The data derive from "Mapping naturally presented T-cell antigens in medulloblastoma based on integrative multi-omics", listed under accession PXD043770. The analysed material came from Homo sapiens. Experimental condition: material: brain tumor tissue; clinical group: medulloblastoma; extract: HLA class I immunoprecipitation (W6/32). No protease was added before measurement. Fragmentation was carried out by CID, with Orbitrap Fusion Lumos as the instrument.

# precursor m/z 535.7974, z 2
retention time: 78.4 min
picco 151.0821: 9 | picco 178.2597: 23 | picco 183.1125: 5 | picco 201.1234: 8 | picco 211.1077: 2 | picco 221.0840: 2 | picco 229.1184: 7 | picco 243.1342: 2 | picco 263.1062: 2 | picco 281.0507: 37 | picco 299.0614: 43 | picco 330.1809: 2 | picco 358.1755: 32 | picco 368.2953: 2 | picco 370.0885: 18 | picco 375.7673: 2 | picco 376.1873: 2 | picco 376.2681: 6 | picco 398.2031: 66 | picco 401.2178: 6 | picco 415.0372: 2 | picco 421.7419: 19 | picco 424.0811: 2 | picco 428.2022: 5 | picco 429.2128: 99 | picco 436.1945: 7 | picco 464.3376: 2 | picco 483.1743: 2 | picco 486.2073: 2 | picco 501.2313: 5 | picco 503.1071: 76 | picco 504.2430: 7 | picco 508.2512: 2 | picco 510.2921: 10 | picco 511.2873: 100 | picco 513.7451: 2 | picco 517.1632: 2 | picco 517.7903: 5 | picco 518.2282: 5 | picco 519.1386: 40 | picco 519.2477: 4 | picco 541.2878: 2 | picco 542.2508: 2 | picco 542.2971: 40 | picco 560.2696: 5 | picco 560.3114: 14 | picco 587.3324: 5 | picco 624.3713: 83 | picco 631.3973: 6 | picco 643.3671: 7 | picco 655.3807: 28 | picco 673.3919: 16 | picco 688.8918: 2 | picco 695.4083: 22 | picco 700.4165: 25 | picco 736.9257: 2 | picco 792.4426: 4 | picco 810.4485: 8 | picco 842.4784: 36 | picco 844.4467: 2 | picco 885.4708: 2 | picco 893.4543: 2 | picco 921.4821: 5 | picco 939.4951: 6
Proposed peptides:
#1 EVFALIHEL (confidence 0.99)
Modifications: none | Formula: C51H79N11O14 | Error: -0.5 ppm | Matched intensity: 60% | Source protein: HMG domain-containing protein 3 (HMGXB3, Q12766) | Protein's organism: Homo sapiens | Observed mass: 1069.580 Da | Order not shown by the fragments: E1-V2
Fragment matches: 398.2031 y3 | 511.2873 y4 | 624.3713 y5 | 695.4083 y6 | 842.4784 y7 | 421.7419 y7^2+ | 229.1184 b2 | 376.1873 b3 | 560.3114 b5 | 673.3919 b6 | 810.4485 b7 | 939.4951 b8 | 243.1342 y2-18 | 211.1077 b2-18 | 358.1755 b3-18 | 429.2128 b4-18 | 542.2971 b5-18 | 655.3807 b6-18 | 792.4426 b7-18 | 921.4821 b8-18 | 201.1234 a2